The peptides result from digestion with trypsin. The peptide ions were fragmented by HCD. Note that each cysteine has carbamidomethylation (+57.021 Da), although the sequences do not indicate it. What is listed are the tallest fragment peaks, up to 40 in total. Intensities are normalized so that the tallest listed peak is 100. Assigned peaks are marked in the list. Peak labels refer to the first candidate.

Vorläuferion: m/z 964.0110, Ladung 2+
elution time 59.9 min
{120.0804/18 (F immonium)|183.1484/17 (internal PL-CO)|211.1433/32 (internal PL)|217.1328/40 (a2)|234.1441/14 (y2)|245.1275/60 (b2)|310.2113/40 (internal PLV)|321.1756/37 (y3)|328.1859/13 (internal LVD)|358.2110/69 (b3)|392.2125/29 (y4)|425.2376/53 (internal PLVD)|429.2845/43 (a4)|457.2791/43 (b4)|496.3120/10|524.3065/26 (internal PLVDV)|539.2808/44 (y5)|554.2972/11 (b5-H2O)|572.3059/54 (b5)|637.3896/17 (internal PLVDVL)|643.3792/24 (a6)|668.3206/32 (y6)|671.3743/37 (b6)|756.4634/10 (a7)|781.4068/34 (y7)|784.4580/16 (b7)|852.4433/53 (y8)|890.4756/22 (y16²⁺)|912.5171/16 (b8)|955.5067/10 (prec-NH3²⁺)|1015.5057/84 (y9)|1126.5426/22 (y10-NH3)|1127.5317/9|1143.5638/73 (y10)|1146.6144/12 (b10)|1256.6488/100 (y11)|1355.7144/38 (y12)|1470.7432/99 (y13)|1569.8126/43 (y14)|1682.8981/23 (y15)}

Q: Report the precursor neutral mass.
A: 1926.007 Da [(m/z − 1.00728) × 2].

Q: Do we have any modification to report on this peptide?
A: No reportable modification.

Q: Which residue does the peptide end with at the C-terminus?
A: Lysine (K)

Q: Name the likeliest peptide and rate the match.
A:
#1 FPLVDVLQYALEFASSK	99%

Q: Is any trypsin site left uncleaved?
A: None were missed.

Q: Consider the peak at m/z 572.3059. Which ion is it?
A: m/z 572.3059 is b5: the first 5 residues (FPLVD), charge 1+.